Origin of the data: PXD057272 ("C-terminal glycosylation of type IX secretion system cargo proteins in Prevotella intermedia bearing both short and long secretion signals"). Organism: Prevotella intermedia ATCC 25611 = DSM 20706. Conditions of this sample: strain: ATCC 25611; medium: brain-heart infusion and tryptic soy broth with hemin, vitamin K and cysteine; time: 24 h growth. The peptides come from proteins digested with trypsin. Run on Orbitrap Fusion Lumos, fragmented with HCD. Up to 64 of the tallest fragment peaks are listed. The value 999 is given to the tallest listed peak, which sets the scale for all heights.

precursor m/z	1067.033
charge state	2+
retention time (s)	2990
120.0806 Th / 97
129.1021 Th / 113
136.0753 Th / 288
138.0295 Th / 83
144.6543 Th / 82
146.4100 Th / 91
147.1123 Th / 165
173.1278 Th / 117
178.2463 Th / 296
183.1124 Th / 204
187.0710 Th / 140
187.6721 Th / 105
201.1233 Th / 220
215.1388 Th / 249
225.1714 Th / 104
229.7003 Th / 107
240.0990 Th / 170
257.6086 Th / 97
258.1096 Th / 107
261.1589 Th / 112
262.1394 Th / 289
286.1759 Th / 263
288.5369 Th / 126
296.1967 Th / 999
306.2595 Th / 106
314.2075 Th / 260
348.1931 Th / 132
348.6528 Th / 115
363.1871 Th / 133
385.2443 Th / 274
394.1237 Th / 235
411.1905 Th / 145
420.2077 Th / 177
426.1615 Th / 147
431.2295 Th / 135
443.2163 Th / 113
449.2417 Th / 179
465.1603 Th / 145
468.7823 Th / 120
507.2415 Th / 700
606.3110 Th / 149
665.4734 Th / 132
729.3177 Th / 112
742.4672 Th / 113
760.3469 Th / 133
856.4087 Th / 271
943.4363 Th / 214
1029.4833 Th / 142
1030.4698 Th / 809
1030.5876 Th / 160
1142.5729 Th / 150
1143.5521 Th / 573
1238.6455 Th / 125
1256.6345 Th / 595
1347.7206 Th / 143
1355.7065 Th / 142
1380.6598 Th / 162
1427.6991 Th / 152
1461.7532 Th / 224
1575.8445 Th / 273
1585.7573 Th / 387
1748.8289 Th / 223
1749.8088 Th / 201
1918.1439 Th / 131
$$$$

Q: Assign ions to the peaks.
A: y1 = 147.11 | y2 = 262.14 | y3 = 363.19 | y4 = 420.21 | y5 = 507.24 | y6 = 606.31 | y8 = 856.41 | y9 = 943.44 | y10 = 1030.47 | y11 = 1143.55 | y12 = 1256.63 | y13 = 1355.71 | y15 = 1585.76 | y16 = 1748.83 | b2 = 201.12 | b3 = 314.21 | b4 = 385.24 | y1-H2O = 129.10 | b2-H2O = 183.11 | b3-H2O = 296.20 | b7-H2O = 760.35 | a2 = 173.13 | internal TL = 215.14 | internal TLA = 286.18 | internal LAY = 348.19 | internal YDD = 394.12 | internal DDVL = 443.22 | internal TLAY = 449.24 | internal AYDD = 465.16 | Imm-Y = 136.08

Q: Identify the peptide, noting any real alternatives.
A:
- VTLAYDDVLLSSSYVSGTN[+0.9840]K (confidence 0.98)

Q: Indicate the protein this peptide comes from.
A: Hemin-binding protein (PIOMA14_I_0629, A0A0S3UHY7), residues 523 to 542 (not unique: other genes encoding it, 2).

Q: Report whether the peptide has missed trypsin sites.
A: None were missed.

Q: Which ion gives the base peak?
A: What appears at m/z 296.1967 is b3-H2O, namely the first 3 residues (VTL), charge 1+ after loss of water.